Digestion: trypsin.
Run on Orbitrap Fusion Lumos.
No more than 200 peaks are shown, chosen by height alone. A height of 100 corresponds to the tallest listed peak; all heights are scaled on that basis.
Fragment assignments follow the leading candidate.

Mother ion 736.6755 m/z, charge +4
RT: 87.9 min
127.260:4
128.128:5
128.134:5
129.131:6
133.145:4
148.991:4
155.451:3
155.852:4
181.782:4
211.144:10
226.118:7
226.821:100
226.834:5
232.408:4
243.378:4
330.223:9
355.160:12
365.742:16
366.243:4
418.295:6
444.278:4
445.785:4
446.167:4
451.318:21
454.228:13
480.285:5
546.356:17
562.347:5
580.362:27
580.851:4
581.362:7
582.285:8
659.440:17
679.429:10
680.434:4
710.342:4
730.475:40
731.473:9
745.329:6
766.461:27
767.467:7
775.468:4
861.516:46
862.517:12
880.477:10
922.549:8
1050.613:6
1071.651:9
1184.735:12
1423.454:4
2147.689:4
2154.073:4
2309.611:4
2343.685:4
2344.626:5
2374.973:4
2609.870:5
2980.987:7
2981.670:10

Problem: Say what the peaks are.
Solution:
128.128,reporter ion
128.134,reporter ion
129.131,reporter ion
133.145,reporter ion
211.144,int(PL)
226.118,int(PQ)
355.160,int(PQE)
418.295,b1
451.318,y1
454.228,int(PQEV)
546.356,b2
562.347,y2-H2O
580.362,y2
581.362,y2 isotope
582.285,int(PQEVQ)
659.440,b3
679.429,y3
680.434,y3 isotope
710.342,int(PQEVQQ)
730.475,b4
731.473,b4 isotope
766.461,y4
767.467,y4 isotope
861.516,b5
862.517,b5 isotope
880.477,y13 2+
922.549,y6
1050.613,y7
1071.651,b7
1184.735,b8

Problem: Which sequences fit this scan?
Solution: (tmtpro)-LQLAMPLLPQEVQQQGVSVEK(tmtpro), firm